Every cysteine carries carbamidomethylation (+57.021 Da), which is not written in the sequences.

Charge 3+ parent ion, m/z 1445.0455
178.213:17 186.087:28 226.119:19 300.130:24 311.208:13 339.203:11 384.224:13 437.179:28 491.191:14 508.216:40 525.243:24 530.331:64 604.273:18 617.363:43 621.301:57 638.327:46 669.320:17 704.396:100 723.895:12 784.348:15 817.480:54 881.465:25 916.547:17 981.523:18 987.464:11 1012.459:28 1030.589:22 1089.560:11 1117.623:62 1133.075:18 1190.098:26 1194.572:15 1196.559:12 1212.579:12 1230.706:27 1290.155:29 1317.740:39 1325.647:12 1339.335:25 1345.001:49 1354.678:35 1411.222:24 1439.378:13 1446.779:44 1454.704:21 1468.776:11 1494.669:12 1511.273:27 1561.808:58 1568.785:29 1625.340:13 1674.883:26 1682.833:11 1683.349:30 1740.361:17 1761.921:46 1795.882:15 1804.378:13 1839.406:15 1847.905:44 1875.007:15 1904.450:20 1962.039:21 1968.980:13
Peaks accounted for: 704.396 [y7]; 530.331 [y5]; 1117.623 [y11]; 1561.808 [y15]; 621.301 [b7-NH3]; 817.480 [y8]; 1345.001 [y39 3+]; 1761.921 [y17]; 638.327 [b7]; 1446.779 [y14]; 1847.905 [y35 2+]; 617.363 [y6]; 508.216 [b6-NH3]; 1317.740 [y13]; 1354.678 [y26 2+]; 1683.349 [y32 2+ isotope]; 1568.785 [y30 2+]; 1290.155 [y25 2+]; 186.087 [b2]; 437.179 [b5-NH3]; 1511.273 [y29 2+]; 1230.706 [y12]; 1674.883 [y16]; 1190.098 [y23 2+]; 881.465 [y17 2+]; 525.243 [b6]; 300.130 [b3]; 1411.222 [y27 2+]; 1030.589 [y10]; 1962.039 [y19]; 1904.450 [y36 2+]; 226.119 [internal-PGA]; 981.523 [y19 2+]; 1133.075 [y22 2+]; 916.547 [y9]; 1740.361 [y33 2+]; 1839.406 [y35-NH3 2+]; 1795.882 [y34-NH3 2+]; 1875.007 [y18]; 1625.340 [y31 2+]; 384.224 [internal-PTGK]; 1804.378 [y34 2+]; 1196.559 [b12]; 1494.669 [b15-NH3]; 723.895 [y14 2+]; 339.203 [internal-PGAL]; 1682.833 [y32 2+]; 1089.560 [y21 2+]
Matches:
  ANNPGALSQDDIDSLLESINSSESLSLDESLSNVISSPTGKK as its M+1 isotope: 90%
PTMs: none; Chemical formula: C180H299N49O74; Bonds covered: 31 of 41; Measured neutral mass: 4332.115 Da (M+1 peak); Order not shown by the fragments: A1-N2, P4-A6, S14-L15, S18-I19, S22-E23, P38-K42

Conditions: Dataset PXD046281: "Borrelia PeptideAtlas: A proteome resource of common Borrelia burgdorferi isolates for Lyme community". The analysed material came from Borreliella burgdorferi. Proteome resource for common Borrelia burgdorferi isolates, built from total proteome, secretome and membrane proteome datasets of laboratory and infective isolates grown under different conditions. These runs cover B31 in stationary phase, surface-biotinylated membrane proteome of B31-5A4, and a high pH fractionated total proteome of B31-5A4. Experimental condition: run type: fraction series; strain: B31-5A4; extract: total proteome, high pH reversed-phase fractionation; fraction: fraction 5.